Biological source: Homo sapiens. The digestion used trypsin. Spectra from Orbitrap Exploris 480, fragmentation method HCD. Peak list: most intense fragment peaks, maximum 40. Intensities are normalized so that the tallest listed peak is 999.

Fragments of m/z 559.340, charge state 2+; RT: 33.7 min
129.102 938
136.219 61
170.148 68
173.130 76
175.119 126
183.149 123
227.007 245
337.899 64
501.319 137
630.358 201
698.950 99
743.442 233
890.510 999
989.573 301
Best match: KVFLENVIR, probability 0.99
Molecular formula: C52H88N14O13
Theoretical neutral mass: 1116.6655 Da
Backbone bonds with an ion: 6 of 8
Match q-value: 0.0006
Protein's organism: Homo sapiens
Peptide ends: one end was not made by the enzyme
Order not fixed by the main ion series: N6-I8
Fragment assignments: 175.119 y1 | 501.319 y4 | 630.358 y5 | 743.442 y6 | 890.510 y7 | 989.573 y8